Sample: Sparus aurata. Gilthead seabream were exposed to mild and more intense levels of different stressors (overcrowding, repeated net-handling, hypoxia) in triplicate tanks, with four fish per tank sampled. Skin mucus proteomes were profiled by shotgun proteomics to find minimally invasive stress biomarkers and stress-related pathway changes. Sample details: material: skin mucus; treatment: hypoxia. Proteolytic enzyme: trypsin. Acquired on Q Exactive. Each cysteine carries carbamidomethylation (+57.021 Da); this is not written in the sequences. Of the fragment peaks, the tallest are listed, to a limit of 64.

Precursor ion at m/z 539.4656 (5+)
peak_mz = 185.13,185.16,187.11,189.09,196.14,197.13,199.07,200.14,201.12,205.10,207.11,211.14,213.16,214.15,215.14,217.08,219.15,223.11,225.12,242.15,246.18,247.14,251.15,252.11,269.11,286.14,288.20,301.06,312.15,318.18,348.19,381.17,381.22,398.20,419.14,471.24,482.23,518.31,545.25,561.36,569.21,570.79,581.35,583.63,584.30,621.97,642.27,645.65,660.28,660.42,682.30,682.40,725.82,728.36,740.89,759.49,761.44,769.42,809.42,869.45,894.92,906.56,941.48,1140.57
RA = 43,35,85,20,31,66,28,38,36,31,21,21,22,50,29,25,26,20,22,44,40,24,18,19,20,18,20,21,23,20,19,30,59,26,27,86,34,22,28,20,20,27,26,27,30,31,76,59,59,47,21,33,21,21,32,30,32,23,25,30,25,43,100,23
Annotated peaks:
  246.18 y2+
  761.44 y6+
  381.22 y6++
  1140.57 y9+
  570.79 y9++
  740.89 y12++
  809.42 y13++
  583.63 y14+++
  621.97 y15+++
  645.65 y16+++
  242.15 b2+
  545.25 b5+
  660.28 b6+
  225.12 b2-NH3+
  312.15 b3-NH3+
  398.20 b4-H2O+
  642.27 b6-H2O+
  214.15 a2+
  286.14 int. DVA
  419.14 int. SSED
First choice: QISSEDVADMHNILSEYHQHIVK
Match confidence: high
PTMs: none
Formula: C116H181N33O39S
Bonds covered: 11 of 22
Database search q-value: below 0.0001
Organism: Sparus aurata
Order not fixed by the main ion series: Q1-I2, S3-E5, N12-L14, S15-Y17, H18-I21, V22-K23